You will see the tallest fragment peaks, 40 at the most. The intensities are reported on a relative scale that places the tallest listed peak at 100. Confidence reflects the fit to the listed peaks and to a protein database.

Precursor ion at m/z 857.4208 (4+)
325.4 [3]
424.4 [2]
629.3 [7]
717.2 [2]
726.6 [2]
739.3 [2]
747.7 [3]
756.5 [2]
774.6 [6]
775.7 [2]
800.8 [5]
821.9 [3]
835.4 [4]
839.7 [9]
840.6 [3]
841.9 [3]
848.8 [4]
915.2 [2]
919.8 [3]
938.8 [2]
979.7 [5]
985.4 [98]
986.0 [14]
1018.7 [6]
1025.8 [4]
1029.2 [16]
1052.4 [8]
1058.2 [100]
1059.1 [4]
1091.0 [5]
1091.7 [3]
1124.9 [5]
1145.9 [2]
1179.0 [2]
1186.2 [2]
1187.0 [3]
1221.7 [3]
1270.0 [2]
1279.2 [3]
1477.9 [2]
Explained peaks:
774.6  y7
747.7  y13^2
919.8  y16^2 +SEE
1186.2  y20^2
1029.2  y26^3
1058.2  y27^3 +S
1091.0  y28^3 +V
756.5  y7-H2O
985.4  b8 or y25^3
775.7  y7 M+1
Best candidate: (cam)-VVSMPNWNAFEQQSEEYKESVIPSSVTKR (long shot, 35%)
Measured neutral mass: 3425.654 Da

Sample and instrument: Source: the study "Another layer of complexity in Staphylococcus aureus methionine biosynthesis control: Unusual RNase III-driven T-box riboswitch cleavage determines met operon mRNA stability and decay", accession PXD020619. The material is from Staphylococcus aureus subsp. aureus str. Newman. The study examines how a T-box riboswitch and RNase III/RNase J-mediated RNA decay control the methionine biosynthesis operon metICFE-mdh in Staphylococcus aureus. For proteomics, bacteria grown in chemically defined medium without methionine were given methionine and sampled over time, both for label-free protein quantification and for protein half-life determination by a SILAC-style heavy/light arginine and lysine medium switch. Recorded for this sample: strain: Newman; material: cells; medium: chemically defined medium without methionine; treatment: methionine addition after methionine deprivation; dose: 10 mM methionine. The proteins were cleaved with trypsin. Fragments were measured at unit resolution, so match them within 0.5 m/z.